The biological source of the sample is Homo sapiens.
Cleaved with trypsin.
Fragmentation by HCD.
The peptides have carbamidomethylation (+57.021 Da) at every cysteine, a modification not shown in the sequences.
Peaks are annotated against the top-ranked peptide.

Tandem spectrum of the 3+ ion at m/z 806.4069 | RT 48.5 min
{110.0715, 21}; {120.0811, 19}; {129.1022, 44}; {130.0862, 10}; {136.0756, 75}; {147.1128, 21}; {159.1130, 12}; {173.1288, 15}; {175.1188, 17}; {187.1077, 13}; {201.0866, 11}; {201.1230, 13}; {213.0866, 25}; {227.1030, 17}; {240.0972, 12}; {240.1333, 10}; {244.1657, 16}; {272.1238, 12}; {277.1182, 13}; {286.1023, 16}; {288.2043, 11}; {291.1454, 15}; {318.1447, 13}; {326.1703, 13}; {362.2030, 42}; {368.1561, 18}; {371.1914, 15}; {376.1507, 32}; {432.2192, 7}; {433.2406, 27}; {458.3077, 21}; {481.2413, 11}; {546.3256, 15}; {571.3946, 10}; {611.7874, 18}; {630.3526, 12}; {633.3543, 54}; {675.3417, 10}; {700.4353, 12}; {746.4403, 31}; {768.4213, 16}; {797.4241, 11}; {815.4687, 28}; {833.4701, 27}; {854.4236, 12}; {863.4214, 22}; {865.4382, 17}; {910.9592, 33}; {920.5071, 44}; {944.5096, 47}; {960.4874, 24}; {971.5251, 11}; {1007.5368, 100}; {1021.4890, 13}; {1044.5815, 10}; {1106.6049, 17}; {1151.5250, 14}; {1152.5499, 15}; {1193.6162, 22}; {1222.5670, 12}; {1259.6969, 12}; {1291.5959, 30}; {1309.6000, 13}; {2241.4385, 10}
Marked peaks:
| m/z | ion |
|---|---|
| 110.0715 | immonium H |
| 129.1022 | y1-H2O+ |
| 130.0862 | y1-NH3+ |
| 147.1128 | y1+ |
| 362.2030 | y3+ |
| 433.2406 | y4+ |
| 546.3256 | y5+ |
| 633.3543 | y6+ |
| 746.4403 | y7+ |
| 815.4687 | y8-H2O+ |
| 833.4701 | y8+ |
| 865.4382 | b8+ |
| 920.5071 | y9+ |
| 1007.5368 | y10+ |
| 1021.4890 | b10-H2O+ |
| 1106.6049 | y11+ |
Possible identities:
* [Acetyl]-LHLGSSLDSSNASVSSSLSLASQK [99%]
Modified residues: acetylation on the N-terminus; Elemental formula: C100H169N29O40; Monoisotopic mass: 2416.2082 Da; Intensity explained: 38%; Source protein: Calcium/calmodulin-dependent protein kinase type 1D (CAMK1D, Q8IU85); Organism: Homo sapiens; Order not shown by the fragments: L1-D8, S9-S13, S22-Q23